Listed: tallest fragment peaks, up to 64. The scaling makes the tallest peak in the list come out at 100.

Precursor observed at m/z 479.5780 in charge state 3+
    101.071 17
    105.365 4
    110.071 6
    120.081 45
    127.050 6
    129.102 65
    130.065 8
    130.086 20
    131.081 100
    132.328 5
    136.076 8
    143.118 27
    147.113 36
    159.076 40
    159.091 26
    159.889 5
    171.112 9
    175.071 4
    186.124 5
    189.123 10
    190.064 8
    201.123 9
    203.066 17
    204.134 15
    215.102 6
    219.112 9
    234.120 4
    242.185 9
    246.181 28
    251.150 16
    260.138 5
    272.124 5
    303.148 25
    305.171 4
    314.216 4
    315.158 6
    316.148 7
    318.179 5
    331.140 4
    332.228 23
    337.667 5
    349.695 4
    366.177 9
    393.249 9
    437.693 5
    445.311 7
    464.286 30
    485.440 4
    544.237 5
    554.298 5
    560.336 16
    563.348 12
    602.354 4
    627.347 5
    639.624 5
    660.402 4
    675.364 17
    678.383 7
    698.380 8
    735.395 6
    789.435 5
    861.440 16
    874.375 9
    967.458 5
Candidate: (cam)-C(cam)LKDGAGDVAFVK
Match probability: 0.65
Annotation: 120.081 Imm-F | 129.102 y1-H2O | 130.086 y1-NH3 | 147.113 y1 | 190.064 a1 | 246.181 y2 | 272.124 int. GDV | 303.148 a2 | 316.148 b5^2+ | 318.179 int. VAF | 331.140 b2 | 393.249 y3 | 437.693 b8^2+ | 464.286 y4 | 563.348 y5 | 678.383 y6 | 735.395 y7 | 874.375 b8

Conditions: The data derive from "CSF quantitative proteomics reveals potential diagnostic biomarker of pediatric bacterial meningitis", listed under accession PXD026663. The origin of the sample is Homo sapiens. Sample details: material: cerebrospinal fluid. The peptides come from proteins digested with trypsin. The mass spectrometer was Q Exactive. Fragment m/z values are singly charged equivalents where a charge could be assigned, and as recorded otherwise.